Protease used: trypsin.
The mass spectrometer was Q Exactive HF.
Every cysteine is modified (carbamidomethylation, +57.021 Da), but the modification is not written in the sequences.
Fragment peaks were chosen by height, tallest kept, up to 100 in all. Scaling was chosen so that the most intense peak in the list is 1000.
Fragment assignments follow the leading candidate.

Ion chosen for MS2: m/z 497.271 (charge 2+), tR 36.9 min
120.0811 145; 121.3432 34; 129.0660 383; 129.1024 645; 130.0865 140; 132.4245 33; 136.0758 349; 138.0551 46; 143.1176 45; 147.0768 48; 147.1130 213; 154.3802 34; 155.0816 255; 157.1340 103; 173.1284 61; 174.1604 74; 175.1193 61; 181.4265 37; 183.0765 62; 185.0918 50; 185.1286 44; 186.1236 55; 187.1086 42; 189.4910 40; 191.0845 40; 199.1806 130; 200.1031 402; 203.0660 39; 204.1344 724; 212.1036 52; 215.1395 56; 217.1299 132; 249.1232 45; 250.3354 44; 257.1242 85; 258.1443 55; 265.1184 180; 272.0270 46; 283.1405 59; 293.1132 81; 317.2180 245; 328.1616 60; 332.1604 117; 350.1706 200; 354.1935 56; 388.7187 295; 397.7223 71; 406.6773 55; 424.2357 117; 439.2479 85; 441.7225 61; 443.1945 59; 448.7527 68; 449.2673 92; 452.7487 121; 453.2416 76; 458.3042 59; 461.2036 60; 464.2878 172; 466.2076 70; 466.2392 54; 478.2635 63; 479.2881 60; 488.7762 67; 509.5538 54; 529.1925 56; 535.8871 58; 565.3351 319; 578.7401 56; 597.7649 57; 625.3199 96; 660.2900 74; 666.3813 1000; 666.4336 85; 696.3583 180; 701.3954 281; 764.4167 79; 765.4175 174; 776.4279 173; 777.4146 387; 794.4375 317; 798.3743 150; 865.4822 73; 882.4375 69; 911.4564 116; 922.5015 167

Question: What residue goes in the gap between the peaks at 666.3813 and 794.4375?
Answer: They sit 128.0562 apart, and that matches glutamine (Q) (residue mass 128.0586).

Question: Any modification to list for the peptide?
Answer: Negative.

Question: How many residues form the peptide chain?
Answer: It has 10 residues.

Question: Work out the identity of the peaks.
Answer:
mz,ion
120.08,immonium F
129.07,b2
129.10,y1-18
130.09,y1-17
147.11,y1
186.12,y2-18
187.11,y2-17
200.10,b3
204.13,y2
249.12,internal TF
257.12,internal GAQ
317.22,y3
328.16,b4
332.16,internal TTF-18
350.17,internal TTF
388.72,y7-18(2+)
397.72,y7(2+)
424.24,y8-18(2+)
452.75,y9-18(2+)
453.24,y9-17(2+)
464.29,y4
565.34,y5
666.38,y6
776.43,y7-18
777.41,y7-17
794.44,y7
865.48,y8
922.50,y9

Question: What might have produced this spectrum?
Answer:
  AGAQTTFIGK, probability 99%